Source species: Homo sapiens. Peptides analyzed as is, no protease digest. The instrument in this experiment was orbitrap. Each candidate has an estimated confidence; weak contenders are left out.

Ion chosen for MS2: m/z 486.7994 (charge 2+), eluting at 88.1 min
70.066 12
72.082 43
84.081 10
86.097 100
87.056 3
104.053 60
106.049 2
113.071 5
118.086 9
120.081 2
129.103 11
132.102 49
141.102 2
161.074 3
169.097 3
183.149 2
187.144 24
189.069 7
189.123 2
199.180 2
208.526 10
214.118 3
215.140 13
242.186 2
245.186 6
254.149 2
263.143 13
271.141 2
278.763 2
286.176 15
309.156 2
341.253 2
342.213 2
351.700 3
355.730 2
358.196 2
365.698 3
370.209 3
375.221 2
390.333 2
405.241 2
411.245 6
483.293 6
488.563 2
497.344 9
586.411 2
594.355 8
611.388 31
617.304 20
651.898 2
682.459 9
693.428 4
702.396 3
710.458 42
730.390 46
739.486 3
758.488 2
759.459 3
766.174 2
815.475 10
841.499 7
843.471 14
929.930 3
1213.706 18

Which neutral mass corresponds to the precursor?
From (m/z − 1.00728) × 2 we get 971.584 Da.

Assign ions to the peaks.
132.102 (y1) | 263.143 (y2) | 341.253 (b3) | 497.344 (b5) | 611.388 (b6) | 710.458 (b7) | 355.730 (b7++) | 841.499 (b8) | 594.355 (b6-NH3) | 693.428 (b7-NH3) | 682.459 (a7) | 214.118 (int VN) | 271.141 (int GVN) | 370.209 (int GVNV) | 72.082 (imm V) | 84.081 (imm K-NH3) | 86.097 (imm L/I) | 87.056 (imm N) | 104.053 (imm M)

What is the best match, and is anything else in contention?
KVLGVNVML
Assignment confidence: near certain
Other possibilities: none close

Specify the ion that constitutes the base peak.
m/z 86.097 is assigned as imm L/I, that is, the immonium ion of leucine or isoleucine.

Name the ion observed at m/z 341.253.
The signal at m/z 341.253 is annotated b3: the first 3 residues (KVL), charge 1+.

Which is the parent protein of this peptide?
Cellular retinoic acid-binding protein 2 (CRABP2, P29373), residues 21 to 29.

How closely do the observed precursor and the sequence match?
Against the calculated m/z of 486.7992, the error is +0.5 ppm.